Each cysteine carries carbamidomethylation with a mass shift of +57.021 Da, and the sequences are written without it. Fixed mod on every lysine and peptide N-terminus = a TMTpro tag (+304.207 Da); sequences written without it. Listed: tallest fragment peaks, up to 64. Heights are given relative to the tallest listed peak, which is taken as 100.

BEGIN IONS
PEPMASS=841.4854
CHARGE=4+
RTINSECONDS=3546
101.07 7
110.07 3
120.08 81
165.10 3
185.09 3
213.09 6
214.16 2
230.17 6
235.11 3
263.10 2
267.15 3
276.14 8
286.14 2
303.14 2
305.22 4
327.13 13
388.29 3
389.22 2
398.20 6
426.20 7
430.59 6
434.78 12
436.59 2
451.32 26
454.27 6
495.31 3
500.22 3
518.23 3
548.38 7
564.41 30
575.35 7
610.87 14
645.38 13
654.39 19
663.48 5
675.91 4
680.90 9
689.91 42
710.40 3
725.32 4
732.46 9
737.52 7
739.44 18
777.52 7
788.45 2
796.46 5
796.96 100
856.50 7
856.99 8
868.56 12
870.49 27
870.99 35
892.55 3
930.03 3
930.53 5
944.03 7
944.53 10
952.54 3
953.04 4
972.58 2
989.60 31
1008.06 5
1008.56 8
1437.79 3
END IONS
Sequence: KMPPSASAVDFFQLFVPDNVLK - 0.99
Modifications: only the fixed ones; Calculated mass: 3361.8930 Da; Intensity explained: 83%; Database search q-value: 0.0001; Organism: Mus musculus; Neutral mass: 3361.912 Da
Peaks accounted for:
451.32 → y(1) +K
564.41 → y(2) +L
663.48 → y(3) +V
777.52 → y(4) +N
892.55 → y(5) +D
989.60 → y(6) +P
495.31 → y(6)²⁺
737.52 → b(1) +K
868.56 → b(2) +M
434.78 → b(2)²⁺
575.35 → b(5)²⁺ +PPS
610.87 → b(6)²⁺ +A
654.39 → b(7)²⁺ +S
689.91 → b(8)²⁺ +A
739.44 → b(9)²⁺ +V
796.96 → b(10)²⁺ +D
870.49 → b(11)²⁺ +F
944.03 → b(12)²⁺ +F
1008.06 → b(13)²⁺ +Q
972.58 → y(6)-NH3
645.38 → b(7)-H2O²⁺
680.90 → b(8)-H2O²⁺
185.09 → int. PS
213.09 → int. PD
235.11 → int. DF-CO
263.10 → int. DF
276.14 → int. FQ
286.14 → int. AVD
327.13 → int. PDN
389.22 → int. FQL
426.20 → int. VPDN
101.07 → imm Q
120.08 → imm F
305.22 → whole tag
870.99 → b(11)²⁺ iso1
944.53 → b(12)²⁺ iso1
1008.56 → b(13)²⁺ iso1

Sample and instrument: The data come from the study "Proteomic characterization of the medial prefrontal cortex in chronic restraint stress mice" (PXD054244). Species of origin: Mus musculus. Recorded for this sample: material: medial prefrontal cortex. Enzyme: trypsin. Spectra were acquired on Orbitrap Fusion Lumos.